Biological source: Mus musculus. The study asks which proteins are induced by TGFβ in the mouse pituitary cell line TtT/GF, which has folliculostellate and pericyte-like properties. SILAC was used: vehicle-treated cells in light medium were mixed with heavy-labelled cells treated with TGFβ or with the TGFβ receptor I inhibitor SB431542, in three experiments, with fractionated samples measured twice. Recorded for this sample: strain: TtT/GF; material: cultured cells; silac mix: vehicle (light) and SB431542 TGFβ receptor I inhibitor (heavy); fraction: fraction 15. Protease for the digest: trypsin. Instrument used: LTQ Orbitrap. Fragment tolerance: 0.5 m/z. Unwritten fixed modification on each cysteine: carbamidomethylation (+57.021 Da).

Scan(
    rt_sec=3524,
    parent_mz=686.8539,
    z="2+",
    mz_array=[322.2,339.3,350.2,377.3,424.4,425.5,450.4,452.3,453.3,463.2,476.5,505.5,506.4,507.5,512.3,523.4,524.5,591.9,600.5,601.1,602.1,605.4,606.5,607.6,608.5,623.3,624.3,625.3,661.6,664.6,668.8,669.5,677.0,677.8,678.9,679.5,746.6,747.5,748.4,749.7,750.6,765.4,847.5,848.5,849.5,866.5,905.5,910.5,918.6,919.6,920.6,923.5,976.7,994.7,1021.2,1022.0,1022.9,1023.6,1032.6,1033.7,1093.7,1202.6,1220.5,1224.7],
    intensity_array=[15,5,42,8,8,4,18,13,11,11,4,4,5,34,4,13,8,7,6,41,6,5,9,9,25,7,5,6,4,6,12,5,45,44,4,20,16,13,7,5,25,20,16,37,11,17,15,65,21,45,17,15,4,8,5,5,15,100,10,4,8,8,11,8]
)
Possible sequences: {"YWLCAATGPSIK(+6)": "99%"}
Modifications: a heavy SILAC label on K12; Formula: C57[13C]6H95N15O17S; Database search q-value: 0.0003; From protein: Small ribosomal subunit protein RACK1 (Rack1, P68040); Protein positions: 246-257; Organism: Mus musculus; Measured neutral mass: 1371.693 Da
Labelled peaks: {"y4": 450.4, "y5": 507.5, "y6": 608.5, "y7": 679.5, "y8": 750.6, "y9": 910.5, "y10": 1023.6, "y10 2+": 512.3, "b2": 350.2, "b3": 463.2, "b4": 623.3, "b6": 765.4, "b7": 866.5, "b8": 923.5, "y7-H2O": 661.6, "b7-H2O": 848.5, "b8-H2O": 905.5, "b11-H2O": 1202.6, "a2": 322.2, "b7-H2O M+1": 849.5}